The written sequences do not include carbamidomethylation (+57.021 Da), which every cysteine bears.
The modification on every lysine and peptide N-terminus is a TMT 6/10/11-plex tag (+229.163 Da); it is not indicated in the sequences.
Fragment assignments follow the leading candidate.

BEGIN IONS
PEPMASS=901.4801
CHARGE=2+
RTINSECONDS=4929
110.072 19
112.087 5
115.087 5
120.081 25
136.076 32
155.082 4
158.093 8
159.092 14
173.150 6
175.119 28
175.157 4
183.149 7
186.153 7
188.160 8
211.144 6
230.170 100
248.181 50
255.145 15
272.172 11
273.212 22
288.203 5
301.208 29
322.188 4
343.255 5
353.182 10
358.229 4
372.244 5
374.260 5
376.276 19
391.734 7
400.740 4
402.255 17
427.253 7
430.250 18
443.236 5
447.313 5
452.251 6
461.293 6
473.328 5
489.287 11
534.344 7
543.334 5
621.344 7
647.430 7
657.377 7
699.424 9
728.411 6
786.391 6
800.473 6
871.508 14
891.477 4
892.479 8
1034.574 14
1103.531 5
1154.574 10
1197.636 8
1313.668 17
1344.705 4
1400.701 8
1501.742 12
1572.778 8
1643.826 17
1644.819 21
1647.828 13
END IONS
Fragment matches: 175.119: y1 +R; 272.172: y2 +P; 1103.531: y8; 1313.668: y10 +PL; 1400.701: y11 +S; 1501.742: y12 +T; 301.208: b1 +A; 402.255: b2 +T; 489.287: b3 +S; 699.424: b5 +PL; 800.473: b6 +T; 871.508: b7 +A; 1034.574: b8 +Y; 1197.636: b9 +Y; 1344.705: b10 +F; 158.093: y1-NH3; 255.145: y2-NH3; 273.212: a1; 374.260: a2; 461.293: a3; 892.479: parent-H2O++; 183.149: internal PL-CO; 211.144: internal PL; 112.087: Imm-R-NH3; 120.081: Imm-F; 136.076: Imm-Y; 159.092: Imm-W; 230.170: tag ion
Candidate peptides:
1) ATSPLTAYYFWPR: 99%
Modified residues: only the fixed ones
Theoretical neutral mass: 1800.9402 Da
Matched intensity: 58%
Bond coverage: 11 of 12
Source protein: Probable small ribosomal subunit protein cS23 (mut3G, O05161)
Taxon: Synechococcus elongatus
Measured neutral mass: 1800.946 Da
Residues the ladder does not order: P4-L5
Further peaks fit a co-eluting peptide: AEINAYFDISAK, charge 2, m/z 900.50; its peaks: 376.276: y1; 430.250: b2; 447.313: y2; 534.344: y3; 543.334: b3; 647.430: y4; 657.377: b4; 728.411: b5; 891.477: b6

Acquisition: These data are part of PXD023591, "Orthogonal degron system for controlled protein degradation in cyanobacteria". The sample analysed here came from Synechococcus elongatus PCC 7942 = FACHB-805. Experimental condition: strain: PCC 7942; method: TMT labelling, nanoLC-MS/MS Q Exactive HF-X, HCD DDA; mixed conditions: uninduced, 2 h induced, 4 h induced degron system (3 replicates each). Enzyme: trypsin.